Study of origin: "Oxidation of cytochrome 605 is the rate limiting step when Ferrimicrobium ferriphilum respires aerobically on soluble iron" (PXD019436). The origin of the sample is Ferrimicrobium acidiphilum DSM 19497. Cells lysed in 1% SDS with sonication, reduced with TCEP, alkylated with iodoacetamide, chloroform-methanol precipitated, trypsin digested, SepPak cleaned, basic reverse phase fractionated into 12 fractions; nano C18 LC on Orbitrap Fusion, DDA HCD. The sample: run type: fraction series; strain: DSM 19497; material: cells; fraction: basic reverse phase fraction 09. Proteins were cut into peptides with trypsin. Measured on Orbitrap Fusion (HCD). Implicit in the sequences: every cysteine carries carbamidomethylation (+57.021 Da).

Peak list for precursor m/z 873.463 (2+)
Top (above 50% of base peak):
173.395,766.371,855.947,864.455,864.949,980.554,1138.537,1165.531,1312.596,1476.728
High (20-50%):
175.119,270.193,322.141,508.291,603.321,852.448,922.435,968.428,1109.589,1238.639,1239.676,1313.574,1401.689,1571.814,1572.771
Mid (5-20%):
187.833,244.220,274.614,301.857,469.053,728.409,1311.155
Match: LRGPLAGLSDEEYVAR
Confidence: near certain, 99%
Modifications: none; Cleavages seen: 8 of 15; Precursor neutral mass: 1744.911 Da; Order not shown by the fragments: L1-R2, G3-A6, G7-L8, S9-D10, V14-A15
Assignments:
y1 175.119
b2 270.193
y4 508.291
y6 766.371
prec-H2O++ 864.455
prec-NH3++ 864.949
y8 968.428
b10 980.554
b11 1109.589
y10 1138.537
b12 1238.639
b13 1401.689
y14 1476.728
b15 1571.814